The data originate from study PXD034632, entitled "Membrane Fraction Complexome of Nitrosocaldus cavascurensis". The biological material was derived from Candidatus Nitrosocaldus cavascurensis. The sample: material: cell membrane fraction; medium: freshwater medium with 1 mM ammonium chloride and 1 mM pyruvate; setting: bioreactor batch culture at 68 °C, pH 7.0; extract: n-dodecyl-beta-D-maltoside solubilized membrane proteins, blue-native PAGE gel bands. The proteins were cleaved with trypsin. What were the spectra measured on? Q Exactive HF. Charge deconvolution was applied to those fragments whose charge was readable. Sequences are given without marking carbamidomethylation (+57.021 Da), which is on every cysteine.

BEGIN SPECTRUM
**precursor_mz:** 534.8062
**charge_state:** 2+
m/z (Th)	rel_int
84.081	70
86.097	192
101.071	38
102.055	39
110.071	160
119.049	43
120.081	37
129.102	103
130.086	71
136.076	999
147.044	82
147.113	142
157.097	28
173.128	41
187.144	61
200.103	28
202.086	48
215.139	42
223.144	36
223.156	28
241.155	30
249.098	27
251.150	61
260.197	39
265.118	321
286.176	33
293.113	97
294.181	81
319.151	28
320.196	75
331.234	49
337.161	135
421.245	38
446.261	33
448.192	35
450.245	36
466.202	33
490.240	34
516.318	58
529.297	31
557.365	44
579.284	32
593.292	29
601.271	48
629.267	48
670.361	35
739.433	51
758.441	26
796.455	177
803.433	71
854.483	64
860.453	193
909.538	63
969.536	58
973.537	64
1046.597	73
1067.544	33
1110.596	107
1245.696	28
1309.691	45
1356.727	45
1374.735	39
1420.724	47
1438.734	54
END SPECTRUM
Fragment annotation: 147.113 y1; 557.365 y5; 758.441 y7; 969.536 y10; 157.097 b2; 130.086 y1-NH3; 129.102 a2; 84.081 K-NH3 immonium; 86.097 L/I immonium
Ranked matches:
* VGGPSNPTLVK | 0.90
PTMs: none
Molecular formula: C47H81N13O15
Calculated mass: 1067.5975 Da
Bonds covered: 5 of 10